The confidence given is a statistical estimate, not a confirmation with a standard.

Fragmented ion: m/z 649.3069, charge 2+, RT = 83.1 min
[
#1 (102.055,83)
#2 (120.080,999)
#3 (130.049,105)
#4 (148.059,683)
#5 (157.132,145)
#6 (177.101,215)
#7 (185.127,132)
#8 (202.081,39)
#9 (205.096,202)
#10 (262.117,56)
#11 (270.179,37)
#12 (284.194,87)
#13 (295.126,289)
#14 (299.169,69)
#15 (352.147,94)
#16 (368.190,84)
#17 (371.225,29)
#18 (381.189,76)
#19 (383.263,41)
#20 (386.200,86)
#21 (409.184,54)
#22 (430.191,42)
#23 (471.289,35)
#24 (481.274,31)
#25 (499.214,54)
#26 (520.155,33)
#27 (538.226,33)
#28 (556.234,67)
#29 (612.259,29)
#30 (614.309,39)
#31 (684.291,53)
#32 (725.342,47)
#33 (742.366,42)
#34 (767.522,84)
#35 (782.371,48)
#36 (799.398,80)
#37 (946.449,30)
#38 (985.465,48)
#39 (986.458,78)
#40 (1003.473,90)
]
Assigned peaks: 102.055 [E immonium]; 120.080 [F immonium]; 130.049 [y1-H2O]; 148.059 [y1]; 157.132 [a2]; 177.101 [int(GF-CO)]; 185.127 [b2]; 202.081 [int(NS)]; 205.096 [int(GF)]; 262.117 [int(GFG)]; 295.126 [y2]; 299.169 [b3]; 352.147 [y3]; 368.190 [b4-H2O]; 386.200 [b4]; 409.184 [int(GFGF)]; 430.191 [int(NSLD)]; 481.274 [b5-H2O]; 499.214 [y4]; 538.226 [y5-H2O]; 556.234 [y5]; 614.309 [b6]; 684.291 [y7]; 725.342 [b8-NH3]; 742.366 [b8]; 946.449 [b10]; 985.465 [b11-H2O]; 986.458 [b11-NH3]; 1003.473 [b11]
Best match: ALNSLDGAGFGFE
Probability correct: 99%
Modifications: none
Mass error: +0.5 ppm
Intensity explained: 87%
Backbone bonds with an ion: 9 of 12
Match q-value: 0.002
Organism: Caenorhabditis elegans
Neutral mass: 1296.599 Da

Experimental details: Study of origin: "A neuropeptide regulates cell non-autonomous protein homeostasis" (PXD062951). The biological source of the sample is Caenorhabditis elegans. Sample details: material: whole worms (adult hermaphrodites); time: day 2 of adulthood; medium: liquid culture with E. coli OP50; extract: methanol/water/acetic acid peptide extract, delipidated, size-excluded, C18 desalted. Data were acquired on peptides that had not been treated with a protease. Acquisition was done on Q Exactive.